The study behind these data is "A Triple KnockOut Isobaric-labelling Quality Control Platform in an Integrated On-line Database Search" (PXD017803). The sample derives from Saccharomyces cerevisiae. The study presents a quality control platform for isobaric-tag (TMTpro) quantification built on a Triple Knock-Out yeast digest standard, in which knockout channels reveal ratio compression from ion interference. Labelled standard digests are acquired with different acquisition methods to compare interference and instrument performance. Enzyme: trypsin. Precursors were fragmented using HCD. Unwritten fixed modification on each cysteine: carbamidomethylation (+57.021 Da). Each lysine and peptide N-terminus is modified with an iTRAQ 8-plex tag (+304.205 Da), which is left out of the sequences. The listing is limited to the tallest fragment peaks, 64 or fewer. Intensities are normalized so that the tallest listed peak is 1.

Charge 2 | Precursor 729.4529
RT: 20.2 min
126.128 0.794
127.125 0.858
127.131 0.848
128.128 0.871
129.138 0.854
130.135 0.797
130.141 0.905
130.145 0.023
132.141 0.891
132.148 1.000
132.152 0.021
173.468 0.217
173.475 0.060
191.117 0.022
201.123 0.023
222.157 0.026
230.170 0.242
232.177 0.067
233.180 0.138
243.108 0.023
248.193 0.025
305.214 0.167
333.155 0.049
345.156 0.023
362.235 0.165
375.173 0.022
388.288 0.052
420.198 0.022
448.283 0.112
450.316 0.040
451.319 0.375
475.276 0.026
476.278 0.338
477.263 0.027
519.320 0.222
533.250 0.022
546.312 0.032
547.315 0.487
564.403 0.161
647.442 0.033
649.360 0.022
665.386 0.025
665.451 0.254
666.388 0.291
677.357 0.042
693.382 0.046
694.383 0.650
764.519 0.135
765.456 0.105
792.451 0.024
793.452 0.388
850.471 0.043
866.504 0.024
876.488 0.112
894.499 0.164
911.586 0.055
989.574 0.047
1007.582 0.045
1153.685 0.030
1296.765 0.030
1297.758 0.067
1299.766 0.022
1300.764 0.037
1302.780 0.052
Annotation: 451.319 y1 +K, 564.403 y2 +L, 665.451 y3 +T, 764.519 y4 +V, 911.586 y5 +F, 362.235 b1 +G, 476.278 b2 +N, 547.315 b3 +A, 694.383 b4 +F, 793.452 b5 +V, 894.499 b6 +T, 1007.582 b7 +L, 647.442 y3-H2O, 677.357 b4-NH3, 876.488 b6-H2O, 989.574 b7-H2O, 448.283 a2, 519.320 a3, 666.388 a4, 765.456 a5, 866.504 a6, 333.155 internal-NAF, 305.214 whole tag
What it could be:
#1 GNAFVTLK (prob. 0.99)
Modifications: only the fixed ones | Formula: C53[13C]14H112N16[15N]2O17 | Theoretical neutral mass: 1456.8863 Da | Precursor mass error: +3.4 ppm | Matched intensity: 32% | Species: Saccharomyces cerevisiae | Observed mass: 1456.891 Da | Order not fixed by the main ion series: none